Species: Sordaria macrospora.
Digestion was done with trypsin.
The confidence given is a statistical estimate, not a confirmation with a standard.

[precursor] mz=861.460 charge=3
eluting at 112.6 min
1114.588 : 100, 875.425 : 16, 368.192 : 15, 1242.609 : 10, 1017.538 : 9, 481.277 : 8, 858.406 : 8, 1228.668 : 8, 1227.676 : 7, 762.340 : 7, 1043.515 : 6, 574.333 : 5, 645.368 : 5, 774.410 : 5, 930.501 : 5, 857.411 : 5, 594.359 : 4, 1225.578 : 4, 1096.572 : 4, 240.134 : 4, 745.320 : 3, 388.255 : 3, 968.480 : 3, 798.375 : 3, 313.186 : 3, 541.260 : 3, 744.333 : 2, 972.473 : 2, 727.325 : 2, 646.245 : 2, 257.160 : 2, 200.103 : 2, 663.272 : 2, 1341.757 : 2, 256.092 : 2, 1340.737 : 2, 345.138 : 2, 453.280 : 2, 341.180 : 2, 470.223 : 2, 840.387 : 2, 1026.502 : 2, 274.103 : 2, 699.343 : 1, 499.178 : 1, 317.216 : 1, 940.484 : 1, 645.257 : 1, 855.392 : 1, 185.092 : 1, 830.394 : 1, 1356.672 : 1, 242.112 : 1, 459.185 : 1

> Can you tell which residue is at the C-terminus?
Lysine (K)

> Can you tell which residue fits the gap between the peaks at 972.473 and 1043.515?
Observed difference: 71.042. Matching residue: alanine (A). Residue mass: 71.037.

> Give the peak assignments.
317.216 y3+ +GLK, 388.255 y4+ +A, 574.333 y5+ +W, 645.368 y6+ +A, 774.410 y7+ +E, 930.501 y9+ +GV, 1017.538 y10+ +S, 1114.588 y11+ +P, 1227.676 y12+ +L, 1340.737 y13+ +I, 274.103 b3+ +DTG, 345.138 b4+ +A, 459.185 b5+ +N, 663.272 b7+ +GF, 762.340 b8+ +V, 875.425 b9+ +L, 972.473 b10+ +P, 1043.515 b11+ +A, 1242.609 b13+ +AQ, 1096.572 y11-H2O+, 256.092 b3-H2O+, 499.178 b6-NH3+, 645.257 b7-H2O+, 646.245 b7-NH3+, 744.333 b8-H2O+, 745.320 b8-NH3+, 857.411 b9-H2O+, 858.406 b9-NH3+, 1026.502 b11-NH3+, 1225.578 b13-NH3+, 185.092 internal-PS, 200.103 internal-AQ, 240.134 internal-PAA, 242.112 internal-PSG, 313.186 internal-AQI, 341.180 internal-PSGV, 368.192 internal-PAAQ, 470.223 internal-PSGVE, 481.277 internal-PAAQI, 541.260 internal-PSGVEA, 594.359 internal-PAAQIL

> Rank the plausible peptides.
DTGANGFVLPAAQILPSGVEAWAGLK
Assignment confidence: confident
Alternatives: none

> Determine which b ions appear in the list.
b3, b4, b5, b7, b8, b9, b10, b11 and b13.

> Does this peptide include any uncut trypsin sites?
None were missed.

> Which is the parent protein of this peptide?
Peptidase M14 domain-containing protein (SMACR_02021, A0A8S8ZUH1), residues 391 to 416.